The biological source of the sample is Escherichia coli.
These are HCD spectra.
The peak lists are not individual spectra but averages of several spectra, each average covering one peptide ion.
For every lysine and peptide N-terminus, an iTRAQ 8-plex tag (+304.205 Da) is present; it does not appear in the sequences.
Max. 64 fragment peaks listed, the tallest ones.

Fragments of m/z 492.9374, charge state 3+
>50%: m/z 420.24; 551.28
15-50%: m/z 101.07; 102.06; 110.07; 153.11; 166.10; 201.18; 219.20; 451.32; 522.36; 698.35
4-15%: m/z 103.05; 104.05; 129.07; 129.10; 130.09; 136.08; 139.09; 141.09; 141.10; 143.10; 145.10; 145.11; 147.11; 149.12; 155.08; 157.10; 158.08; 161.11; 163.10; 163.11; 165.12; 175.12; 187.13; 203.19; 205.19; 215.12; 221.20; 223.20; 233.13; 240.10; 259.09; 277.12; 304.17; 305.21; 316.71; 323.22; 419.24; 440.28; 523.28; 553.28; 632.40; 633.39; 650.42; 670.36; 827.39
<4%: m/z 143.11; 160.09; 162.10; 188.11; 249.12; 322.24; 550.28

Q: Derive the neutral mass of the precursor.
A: Multiplying (m/z − 1.00728) by 3 gives a neutral mass of 1475.790 Da.

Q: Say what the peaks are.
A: 451.32 y1 +K, 522.36 y2 +A, 650.42 y3 +Q, 420.24 b1 +D, 551.28 b2 +M, 698.35 b3 +F, 827.39 b4 +E, 632.40 y3-H2O, 633.39 y3-NH3, 523.28 a2, 670.36 a3, 101.07 Q immonium, 102.06 E immonium, 104.05 M immonium, 305.21 tag ion

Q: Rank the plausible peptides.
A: DMFEQAK (99%)

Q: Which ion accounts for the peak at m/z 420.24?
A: At m/z 420.24: b1, corresponding to the first residue (D), charge 1+.

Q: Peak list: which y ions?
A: y1, y2 and y3.

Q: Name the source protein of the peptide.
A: ATP-dependent zinc metalloprotease FtsH (ftsH, P0AAI3), residues 235 to 241.

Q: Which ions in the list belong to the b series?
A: b1, b2, b3 and b4.